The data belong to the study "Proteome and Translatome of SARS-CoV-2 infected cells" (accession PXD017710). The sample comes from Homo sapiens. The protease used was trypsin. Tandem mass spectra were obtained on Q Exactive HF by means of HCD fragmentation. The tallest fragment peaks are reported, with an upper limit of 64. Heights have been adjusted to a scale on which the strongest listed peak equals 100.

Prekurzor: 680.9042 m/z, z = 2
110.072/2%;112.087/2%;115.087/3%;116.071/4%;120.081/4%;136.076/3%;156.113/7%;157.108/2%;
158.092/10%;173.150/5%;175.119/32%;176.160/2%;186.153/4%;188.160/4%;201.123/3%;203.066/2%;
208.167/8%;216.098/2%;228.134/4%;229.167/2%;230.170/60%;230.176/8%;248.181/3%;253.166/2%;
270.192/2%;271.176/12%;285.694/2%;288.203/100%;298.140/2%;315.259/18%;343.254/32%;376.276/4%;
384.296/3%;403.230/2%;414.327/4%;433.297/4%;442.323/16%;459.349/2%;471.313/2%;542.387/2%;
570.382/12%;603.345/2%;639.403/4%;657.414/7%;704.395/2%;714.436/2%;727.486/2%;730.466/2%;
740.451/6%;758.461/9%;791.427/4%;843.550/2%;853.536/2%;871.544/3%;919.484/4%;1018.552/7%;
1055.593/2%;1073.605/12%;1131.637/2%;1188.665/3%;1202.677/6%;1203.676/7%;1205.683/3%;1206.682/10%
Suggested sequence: (tmt)-LVQSTLSDLR
Est. probability: 99%
Also possible: none in contention
Explained intensity: 77%
Cleavages seen: 9 of 9
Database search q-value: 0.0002
Protein match: Sulfiredoxin-1 (SRXN1, Q9BYN0)
Precursor neutral mass: 1359.794 Da
Residues the ladder does not order: none
Identified fragments:
mz,ion
175.119,y1 +R
288.203,y2 +L
403.230,y3 +D
603.345,y5 +LS
704.395,y6 +T
791.427,y7 +S
919.484,y8 +Q
1018.552,y9 +V
343.254,b1 +(tmt)-L
442.323,b2 +V
570.382,b3 +Q
657.414,b4 +S
758.461,b5 +T
871.544,b6 +L
1073.605,b8 +SD
157.108,y1-18
158.092,y1-17
270.192,y2-18
271.176,y2-17
639.403,b4-18
740.451,b5-18
853.536,b6-18
1055.593,b8-18
315.259,a1
414.327,a2
542.387,a3
730.466,a5
843.550,a6
201.123,internal LS
203.066,internal SD
216.098,internal QS
228.134,internal VQ
112.087,Imm-R-17
230.170,intact tag